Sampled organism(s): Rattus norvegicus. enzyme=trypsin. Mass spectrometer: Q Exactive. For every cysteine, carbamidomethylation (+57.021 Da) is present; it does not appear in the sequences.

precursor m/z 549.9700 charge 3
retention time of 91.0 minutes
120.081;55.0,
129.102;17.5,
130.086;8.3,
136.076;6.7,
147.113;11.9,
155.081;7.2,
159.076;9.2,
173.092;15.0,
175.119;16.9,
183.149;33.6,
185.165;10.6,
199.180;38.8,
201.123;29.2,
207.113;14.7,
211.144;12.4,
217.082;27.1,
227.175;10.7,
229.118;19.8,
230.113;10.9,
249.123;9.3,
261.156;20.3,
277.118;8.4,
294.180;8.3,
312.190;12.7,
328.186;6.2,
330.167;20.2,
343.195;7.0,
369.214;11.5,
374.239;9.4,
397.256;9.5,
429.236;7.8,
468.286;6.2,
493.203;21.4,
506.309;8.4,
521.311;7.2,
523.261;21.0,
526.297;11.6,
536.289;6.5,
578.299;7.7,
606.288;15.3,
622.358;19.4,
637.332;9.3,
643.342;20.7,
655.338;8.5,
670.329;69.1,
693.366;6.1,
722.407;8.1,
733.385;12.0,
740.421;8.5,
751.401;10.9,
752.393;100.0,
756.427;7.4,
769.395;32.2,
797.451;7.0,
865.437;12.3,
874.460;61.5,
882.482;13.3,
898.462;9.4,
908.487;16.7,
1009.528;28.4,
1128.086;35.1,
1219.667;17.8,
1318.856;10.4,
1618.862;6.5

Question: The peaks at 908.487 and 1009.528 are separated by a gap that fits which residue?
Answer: Peak-to-peak difference 101.041; matches threonine (T), residue mass 101.048.

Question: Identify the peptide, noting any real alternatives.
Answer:
* LDVTPLTGVPEEHIK [very high, 99%]

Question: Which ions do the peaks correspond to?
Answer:
- 147.11: y1
- 397.26: y3
- 655.34: y5
- 752.39: y6
- 908.49: y8
- 1009.53: y9
- 1219.67: y11
- 229.12: b2
- 328.19: b3
- 429.24: b4
- 526.30: b5
- 740.42: b7
- 797.45: b8
- 751.40: b14++
- 129.10: y1-H2O
- 130.09: y1-NH3
- 637.33: y5-H2O
- 722.41: b7-H2O
- 201.12: a2
- 294.18: int. TPL-H2O
- 312.19: int. TPL
- 369.21: int. PLTG
- 493.20: int. PEEH
- 606.29: int. PEEHI
Probably mixed in: TDLVFGQYR/2 at m/z 549.78, with y1 175.12, b2 217.08, b3 330.17, y4 523.26, y5 670.33, y6 769.40, y7 882.48